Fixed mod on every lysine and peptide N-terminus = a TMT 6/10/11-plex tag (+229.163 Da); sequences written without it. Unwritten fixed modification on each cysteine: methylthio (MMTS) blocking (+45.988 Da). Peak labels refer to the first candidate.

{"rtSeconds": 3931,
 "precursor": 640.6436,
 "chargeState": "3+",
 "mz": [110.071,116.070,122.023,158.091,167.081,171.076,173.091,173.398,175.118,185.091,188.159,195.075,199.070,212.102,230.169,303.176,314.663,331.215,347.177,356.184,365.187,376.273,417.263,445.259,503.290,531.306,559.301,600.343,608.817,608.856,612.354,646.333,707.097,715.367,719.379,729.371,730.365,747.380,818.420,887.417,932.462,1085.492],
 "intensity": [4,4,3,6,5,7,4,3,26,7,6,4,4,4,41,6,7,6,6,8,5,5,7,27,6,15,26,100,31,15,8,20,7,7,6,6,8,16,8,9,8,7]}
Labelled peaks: 158.091 -> y1-NH3, 167.081 -> int(PS-H2O), 173.091 -> int(TA), 175.118 -> y1, 185.091 -> int(PS), 230.169 -> whole tag, 303.176 -> y2, 331.215 -> b1, 417.263 -> a2, 445.259 -> b2, 503.290 -> y4, 531.306 -> a3, 559.301 -> b3, 600.343 -> y5, 646.333 -> b4, 715.367 -> y6, 729.371 -> b5-H2O, 747.380 -> b5, 818.420 -> b6, 887.417 -> y8, 932.462 -> b7
Putative IDs:
#1 TNNSTANTGDDPSLQR, 99%
Calculated mass: 1918.9184 Da; Precursor error: -4.9 ppm; Taxon: Rattus norvegicus; Residues the ladder does not order: G9-D10, S13-L14

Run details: Species listed for the study: Mus musculus and Rattus norvegicus. The study asks how soluble guanylyl cyclase (GC1) alpha subunit transfers nitrosothiols to other proteins (transnitrosation) under oxidative stress, including to oxidized thioredoxin 1 and RhoA. Cysteine S-nitrosation targets were identified by TMT-labelled quantitative proteomics with biotin-switch enrichment of modified peptides. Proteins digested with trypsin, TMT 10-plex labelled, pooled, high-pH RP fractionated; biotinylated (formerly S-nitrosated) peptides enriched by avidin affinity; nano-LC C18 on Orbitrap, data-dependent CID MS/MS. The digest was prepared with trypsin. These spectra were measured on Q Exactive HF.